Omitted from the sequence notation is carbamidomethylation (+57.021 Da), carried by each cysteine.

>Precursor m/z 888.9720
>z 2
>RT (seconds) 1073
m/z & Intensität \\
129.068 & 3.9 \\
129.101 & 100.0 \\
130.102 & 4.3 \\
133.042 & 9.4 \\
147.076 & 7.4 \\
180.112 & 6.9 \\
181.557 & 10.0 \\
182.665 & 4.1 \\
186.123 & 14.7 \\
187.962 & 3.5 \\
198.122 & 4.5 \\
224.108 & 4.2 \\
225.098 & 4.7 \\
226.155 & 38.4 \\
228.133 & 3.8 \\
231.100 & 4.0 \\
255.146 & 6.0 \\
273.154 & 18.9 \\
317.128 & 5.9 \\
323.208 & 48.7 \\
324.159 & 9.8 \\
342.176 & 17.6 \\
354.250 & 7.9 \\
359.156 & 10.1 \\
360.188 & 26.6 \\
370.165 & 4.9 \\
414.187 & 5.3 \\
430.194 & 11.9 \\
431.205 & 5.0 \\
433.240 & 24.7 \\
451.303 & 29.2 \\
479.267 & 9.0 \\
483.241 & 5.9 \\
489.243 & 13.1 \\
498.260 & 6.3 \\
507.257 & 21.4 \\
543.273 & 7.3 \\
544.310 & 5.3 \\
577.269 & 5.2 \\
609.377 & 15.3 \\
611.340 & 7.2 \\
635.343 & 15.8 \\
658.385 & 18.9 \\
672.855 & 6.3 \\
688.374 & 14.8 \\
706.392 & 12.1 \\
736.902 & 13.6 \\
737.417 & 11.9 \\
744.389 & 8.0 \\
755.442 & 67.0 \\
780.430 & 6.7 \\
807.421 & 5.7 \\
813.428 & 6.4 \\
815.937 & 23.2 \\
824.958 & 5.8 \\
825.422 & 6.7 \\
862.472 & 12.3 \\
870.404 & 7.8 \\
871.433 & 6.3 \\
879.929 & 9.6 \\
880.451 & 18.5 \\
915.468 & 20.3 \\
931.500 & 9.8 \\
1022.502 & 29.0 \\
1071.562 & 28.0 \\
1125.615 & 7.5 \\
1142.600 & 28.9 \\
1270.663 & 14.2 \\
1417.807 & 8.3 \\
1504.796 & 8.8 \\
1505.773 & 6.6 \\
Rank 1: SGKSFKAGVCPPKKSAQ (prob. 99%)
Theoretical neutral mass: 1775.9352 Da; Error: -3.3 ppm; Share of listed intensity explained: 66%; From protein: Antileukoproteinase (SLPI, P03973); Residues whose order the peaks leave open: S1-K3, G8-V9, P12-K13
Matched peaks:
147.076 → y(1) +Q
433.240 → y(4) +KSA
658.385 → y(6) +PK
755.442 → y(7) +P
915.468 → y(8) +C
1071.562 → y(10) +GV
1142.600 → y(11) +A
1504.796 → y(14) +SFK
273.154 → b(3) +SGK
360.188 → b(4) +S
507.257 → b(5) +F
635.343 → b(6) +K
706.392 → b(7) +A
862.472 → b(9) +GV
1022.502 → b(10) +C
672.855 → b(13)^2 +PPK
736.902 → b(14)^2 +K
780.430 → b(15)^2 +S
815.937 → b(16)^2 +A
544.310 → y(5)-NH3
737.417 → y(7)-H2O
744.389 → y(14)-NH3^2
255.146 → b(3)-H2O
342.176 → b(4)-H2O
489.243 → b(5)-H2O
688.374 → b(7)-H2O
807.421 → b(16)-NH3^2
880.451 → precursor-NH3^2
186.123 → int GK
226.155 → int PK
228.133 → int AGV
317.128 → int GVC
323.208 → int PPK
354.250 → int PKK
451.303 → int PPKK
483.241 → int CPPK
133.042 → imm C(cam)

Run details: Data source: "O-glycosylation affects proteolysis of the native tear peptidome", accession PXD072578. Species of origin: Homo sapiens. Protease treatment was omitted before the peptides were measured. Recorded with HCD fragmentation (instrument: Orbitrap Eclipse).